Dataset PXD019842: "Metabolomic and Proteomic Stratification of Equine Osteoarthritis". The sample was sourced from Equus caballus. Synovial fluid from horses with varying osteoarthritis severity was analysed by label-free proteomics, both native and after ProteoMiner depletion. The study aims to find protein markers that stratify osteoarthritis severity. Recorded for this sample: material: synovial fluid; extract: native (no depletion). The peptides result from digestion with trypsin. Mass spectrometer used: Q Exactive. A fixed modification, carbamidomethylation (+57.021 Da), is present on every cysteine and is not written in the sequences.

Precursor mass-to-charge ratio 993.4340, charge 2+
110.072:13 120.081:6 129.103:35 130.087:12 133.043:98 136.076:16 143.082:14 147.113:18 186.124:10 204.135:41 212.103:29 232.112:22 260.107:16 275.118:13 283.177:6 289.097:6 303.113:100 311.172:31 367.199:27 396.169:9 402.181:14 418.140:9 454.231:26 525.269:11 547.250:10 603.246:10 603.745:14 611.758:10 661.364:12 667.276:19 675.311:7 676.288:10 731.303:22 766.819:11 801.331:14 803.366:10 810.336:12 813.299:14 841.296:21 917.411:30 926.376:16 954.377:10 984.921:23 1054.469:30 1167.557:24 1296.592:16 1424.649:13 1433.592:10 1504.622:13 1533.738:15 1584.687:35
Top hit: AACVCQELHNQQASYGK, carrying a sodium ion in place of a proton (+21.982 Da) at an undetermined site [0.90]
Protein: Serotransferrin (TF, P27425)
Position in protein: 621-637
Protein's organism: Equus caballus
Neutral mass: 1984.853 Da
Explained peaks: 110.072 imm H, 129.103 y1-H2O, 130.087 y1-NH3, 133.043 imm C(cam), 136.076 imm Y, 143.082 b2, 147.113 y1, 186.124 y2-H2O, 204.135 y2, 232.112 CV-CO internal, 260.107 CV internal, 275.118 a3, 289.097 CQ internal, 303.113 b3, 367.199 y3, 402.181 b4, 454.231 y4, 525.269 y5, 603.246 b10 2+, 603.745 b10 2+ 13C, 667.276 b11 2+, 731.303 b12 2+, 766.819 b13 2+, 801.331 b14-H2O 2+, 810.336 b14 2+, 813.299 a7, 841.296 b7, 954.377 b8, 984.921 precursor-NH3 2+, 1296.592 y11, 1424.649 y12, 1584.687 y13